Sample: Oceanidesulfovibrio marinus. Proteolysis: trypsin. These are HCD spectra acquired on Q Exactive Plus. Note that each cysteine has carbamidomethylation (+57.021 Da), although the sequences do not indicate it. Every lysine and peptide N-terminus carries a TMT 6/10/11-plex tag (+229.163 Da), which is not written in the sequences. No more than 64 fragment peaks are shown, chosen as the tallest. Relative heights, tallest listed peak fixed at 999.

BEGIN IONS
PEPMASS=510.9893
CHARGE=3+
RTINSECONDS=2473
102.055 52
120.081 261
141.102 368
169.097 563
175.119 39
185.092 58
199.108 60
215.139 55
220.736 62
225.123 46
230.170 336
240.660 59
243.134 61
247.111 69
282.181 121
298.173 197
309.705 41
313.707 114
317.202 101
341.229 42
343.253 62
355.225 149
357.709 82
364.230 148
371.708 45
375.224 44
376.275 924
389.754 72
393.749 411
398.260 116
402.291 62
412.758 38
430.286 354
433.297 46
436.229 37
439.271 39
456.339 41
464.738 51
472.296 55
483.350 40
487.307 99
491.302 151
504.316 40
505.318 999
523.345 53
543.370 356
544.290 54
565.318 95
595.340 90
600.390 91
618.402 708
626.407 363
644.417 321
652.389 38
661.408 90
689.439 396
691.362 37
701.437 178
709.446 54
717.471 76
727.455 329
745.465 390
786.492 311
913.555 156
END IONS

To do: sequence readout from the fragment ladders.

From precursor m/z 510.9893 and charge 3+, the neutral mass comes to 1529.946 Da.

Reading the y ions from the C-terminus, with water plus a proton (19.018) as the start:
y1 376.275: +357.257 = K(+229.16)
y2 505.318: +129.043 = E
y3 618.402: +113.084 = L/I
y4 689.439: +71.037 = A
y5 786.492: +97.053 = P
How far from the last y ion to MH+? 744.46 = a gap that this step does not resolve

The b series is read from the N-terminus and starts from a proton (1.007):
b1 317.202: +316.195 = S with the terminal +229.16
b2 430.286: +113.084 = L/I
b3 543.370: +113.084 = L/I
b4 644.417: +101.047 = T
b5 745.465: +101.048 = T
b7 913.555: +168.090 = possibly A + P (order not shown)
From the final b ion to the full peptide (MH+, water subtracted): 599.39 = a gap that this step does not resolve

The match is the peptide SILTTPALEK. Its calculated mass is 1529.943 Da. The steps do not tell L from I, so the letters chosen there are not shown by the ladders.

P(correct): 0.99
Peak annotations: {"y2": 505.318, "y1": 376.275, "y3": 618.402, "internal-PA": 169.097, "y5 2+": 393.749, "y4": 689.439, "b5": 745.465, "internal-PA-CO": 141.102, "b4-H2O": 626.407, "b3": 543.370, "b2": 430.286, "intact tag": 230.170, "b5-H2O": 727.455, "b4": 644.417, "y5": 786.492, "b7": 913.555, "internal-PAL": 282.181, "b1": 317.202, "y2-H2O": 487.307, "y3-H2O": 600.390, "a5": 717.471, "a2": 402.291, "internal-LE": 243.134, "internal-TP": 199.108, "internal-LT": 215.139, "imm. E": 102.055, "internal-LE-H2O": 225.123, "y3 2+": 309.705}